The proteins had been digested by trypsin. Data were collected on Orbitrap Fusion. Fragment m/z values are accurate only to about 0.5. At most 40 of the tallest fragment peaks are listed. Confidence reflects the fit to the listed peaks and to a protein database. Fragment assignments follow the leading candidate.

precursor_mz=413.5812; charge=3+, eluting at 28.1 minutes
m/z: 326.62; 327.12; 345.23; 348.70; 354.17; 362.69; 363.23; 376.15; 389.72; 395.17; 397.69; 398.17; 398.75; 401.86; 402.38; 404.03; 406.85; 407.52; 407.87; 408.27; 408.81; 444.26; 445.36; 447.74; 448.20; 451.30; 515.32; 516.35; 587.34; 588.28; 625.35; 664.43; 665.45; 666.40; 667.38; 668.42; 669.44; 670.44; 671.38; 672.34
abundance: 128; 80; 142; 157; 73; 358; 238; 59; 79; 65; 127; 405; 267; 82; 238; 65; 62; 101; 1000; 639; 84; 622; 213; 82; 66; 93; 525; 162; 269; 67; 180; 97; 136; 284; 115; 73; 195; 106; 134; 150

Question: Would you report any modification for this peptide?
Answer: Yes, the peptide carries a TMTpro tag on the N-terminus.

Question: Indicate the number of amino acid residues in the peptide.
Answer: A total of 9 residues.

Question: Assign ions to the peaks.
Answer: y3 345.23 | y4 444.26 | y5 515.32 | y6^2 326.62 | b1 376.15 | b3 587.34 | b4^2 362.69 | b5^2 398.17 | b6^2 447.74 | precursor-H2O^3 407.87 | y5 M+1 516.35 | b3 M+1 588.28

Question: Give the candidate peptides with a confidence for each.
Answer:
  (+304.21)-APNHAVVAR, 98%

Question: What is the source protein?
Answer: Serotransferrin (TF, F7DHR8), residues 601 to 609; it is shared, with other genes numbering 1.